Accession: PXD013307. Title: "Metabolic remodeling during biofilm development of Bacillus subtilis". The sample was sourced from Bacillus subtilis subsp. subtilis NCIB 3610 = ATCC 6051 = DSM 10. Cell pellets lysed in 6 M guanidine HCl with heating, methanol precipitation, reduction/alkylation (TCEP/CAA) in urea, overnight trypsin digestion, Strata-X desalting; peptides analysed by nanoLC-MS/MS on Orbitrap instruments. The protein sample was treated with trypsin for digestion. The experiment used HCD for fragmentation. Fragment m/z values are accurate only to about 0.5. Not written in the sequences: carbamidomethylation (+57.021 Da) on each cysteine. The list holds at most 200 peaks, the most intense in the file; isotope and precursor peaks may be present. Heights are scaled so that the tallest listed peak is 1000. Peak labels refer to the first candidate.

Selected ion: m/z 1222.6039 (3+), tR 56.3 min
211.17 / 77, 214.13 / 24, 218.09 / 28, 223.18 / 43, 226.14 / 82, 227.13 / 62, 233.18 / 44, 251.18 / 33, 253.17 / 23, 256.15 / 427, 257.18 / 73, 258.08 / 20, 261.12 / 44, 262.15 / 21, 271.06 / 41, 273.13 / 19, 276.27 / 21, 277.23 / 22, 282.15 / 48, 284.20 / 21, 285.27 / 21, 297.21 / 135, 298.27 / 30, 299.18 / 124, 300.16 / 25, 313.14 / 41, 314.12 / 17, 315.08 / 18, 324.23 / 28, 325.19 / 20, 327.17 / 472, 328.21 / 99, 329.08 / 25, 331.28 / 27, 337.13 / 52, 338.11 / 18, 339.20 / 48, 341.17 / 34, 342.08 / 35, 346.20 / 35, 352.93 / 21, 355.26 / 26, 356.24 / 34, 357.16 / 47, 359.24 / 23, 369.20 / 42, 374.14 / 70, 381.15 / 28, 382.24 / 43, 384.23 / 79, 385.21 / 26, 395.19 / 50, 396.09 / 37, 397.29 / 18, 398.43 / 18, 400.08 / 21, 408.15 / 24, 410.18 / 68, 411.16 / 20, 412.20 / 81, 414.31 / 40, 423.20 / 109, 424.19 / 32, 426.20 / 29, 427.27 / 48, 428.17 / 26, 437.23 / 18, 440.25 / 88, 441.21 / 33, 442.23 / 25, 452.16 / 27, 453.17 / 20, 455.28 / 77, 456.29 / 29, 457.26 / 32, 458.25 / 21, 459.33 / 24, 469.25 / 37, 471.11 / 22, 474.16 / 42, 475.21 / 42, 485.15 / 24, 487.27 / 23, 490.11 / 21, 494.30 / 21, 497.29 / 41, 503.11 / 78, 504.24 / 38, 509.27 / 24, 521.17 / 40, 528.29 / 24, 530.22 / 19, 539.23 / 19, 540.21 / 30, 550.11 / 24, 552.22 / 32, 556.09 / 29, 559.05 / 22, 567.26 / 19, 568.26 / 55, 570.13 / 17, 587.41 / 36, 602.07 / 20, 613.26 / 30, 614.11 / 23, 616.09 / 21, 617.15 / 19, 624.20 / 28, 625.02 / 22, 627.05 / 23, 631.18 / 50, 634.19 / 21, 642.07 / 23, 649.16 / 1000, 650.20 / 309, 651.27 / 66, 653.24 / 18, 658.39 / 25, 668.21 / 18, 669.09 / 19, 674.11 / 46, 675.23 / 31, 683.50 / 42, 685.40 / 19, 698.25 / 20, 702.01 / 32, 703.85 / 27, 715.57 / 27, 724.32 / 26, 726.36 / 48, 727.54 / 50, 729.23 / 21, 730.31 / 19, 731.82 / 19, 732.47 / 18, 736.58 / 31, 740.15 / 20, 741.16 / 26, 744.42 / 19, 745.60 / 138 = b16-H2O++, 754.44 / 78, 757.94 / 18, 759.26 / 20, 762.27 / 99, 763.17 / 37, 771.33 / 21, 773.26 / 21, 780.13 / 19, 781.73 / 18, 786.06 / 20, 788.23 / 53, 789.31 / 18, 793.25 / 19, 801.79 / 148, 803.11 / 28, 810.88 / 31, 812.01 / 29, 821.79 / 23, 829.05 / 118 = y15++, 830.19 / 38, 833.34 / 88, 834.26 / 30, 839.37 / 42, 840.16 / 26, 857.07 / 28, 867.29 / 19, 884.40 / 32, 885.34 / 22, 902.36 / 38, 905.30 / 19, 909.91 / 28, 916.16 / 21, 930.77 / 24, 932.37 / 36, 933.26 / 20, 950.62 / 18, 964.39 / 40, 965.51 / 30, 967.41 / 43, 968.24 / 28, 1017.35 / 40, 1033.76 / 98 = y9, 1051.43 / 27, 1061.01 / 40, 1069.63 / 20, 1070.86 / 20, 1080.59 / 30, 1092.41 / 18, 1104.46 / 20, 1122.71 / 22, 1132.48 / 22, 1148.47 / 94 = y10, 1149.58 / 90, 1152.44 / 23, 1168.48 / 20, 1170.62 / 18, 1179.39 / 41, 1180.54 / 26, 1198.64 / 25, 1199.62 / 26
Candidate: SSYGGIVHDTSSSGATLFIEPQAIVDMNNSLQQAK
Est. probability: 90%
Alternative assignments: AALAIGADGVMAEVHPDPSVALSDSAQQMAIPEFEK, 5%
The evidence is split between these peptides.
Mods: none | Theoretical neutral mass: 3664.7679 Da | Precursor error: +6.0 ppm | Intensity explained: 5% | Bonds covered: 3 of 34 | Protein match: Putative endonuclease MutS2 (mutSB, P94545) | Taxon: Bacillus subtilis | Precursor neutral mass: 3664.790 Da | Residues the ladder does not order: S1-E20, P21-V25, M27-K35